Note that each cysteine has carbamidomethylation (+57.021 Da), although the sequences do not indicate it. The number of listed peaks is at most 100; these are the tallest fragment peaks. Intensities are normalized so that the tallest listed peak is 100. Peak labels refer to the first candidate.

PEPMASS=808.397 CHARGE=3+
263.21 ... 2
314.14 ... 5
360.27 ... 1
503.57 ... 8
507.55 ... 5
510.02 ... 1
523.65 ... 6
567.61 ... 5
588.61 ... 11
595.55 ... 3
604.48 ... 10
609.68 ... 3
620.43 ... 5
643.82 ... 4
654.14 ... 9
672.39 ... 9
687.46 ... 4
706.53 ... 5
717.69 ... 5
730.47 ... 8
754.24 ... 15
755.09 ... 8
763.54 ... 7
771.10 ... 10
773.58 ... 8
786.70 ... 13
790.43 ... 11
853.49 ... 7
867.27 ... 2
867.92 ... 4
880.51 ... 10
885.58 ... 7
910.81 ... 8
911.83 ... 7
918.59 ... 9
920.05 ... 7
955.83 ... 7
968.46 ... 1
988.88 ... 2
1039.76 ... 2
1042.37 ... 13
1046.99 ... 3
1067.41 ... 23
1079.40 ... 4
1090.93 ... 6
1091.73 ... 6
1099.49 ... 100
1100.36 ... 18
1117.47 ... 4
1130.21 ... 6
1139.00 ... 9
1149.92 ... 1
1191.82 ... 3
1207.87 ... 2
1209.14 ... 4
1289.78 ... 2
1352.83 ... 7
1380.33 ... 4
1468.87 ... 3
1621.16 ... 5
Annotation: y(3) at 360.27 | y(5) at 588.61 | y(10)-H2O 2+ at 595.55 | b(5) or y(10) 2+ at 604.48 | y(11) 2+ at 654.14 | y(6) at 717.69 | y(13) 2+ at 754.24 | b(14)-H2O 2+ at 763.54 | y(20) 3+ at 771.10 | b(7)-H2O at 786.70 | y(7) at 880.51 | y(16) 2+ at 910.81 | b(16) 2+ at 918.59 | y(19) 2+ at 1099.49 | y(10) at 1207.87
Matches:
1) [Delta:H(2)C(2)]-SLDM[Oxidation]DSIIAEVKAQYEDIANR: 0.80
2) anything else: 0.20
Observed mass: 2422.169 Da

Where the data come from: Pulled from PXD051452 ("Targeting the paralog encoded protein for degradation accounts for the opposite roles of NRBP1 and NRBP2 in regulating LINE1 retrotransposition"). The sample analysed here came from Homo sapiens. For digestion, trypsin was used. The fragment scans are low resolution (about ±0.5 m/z).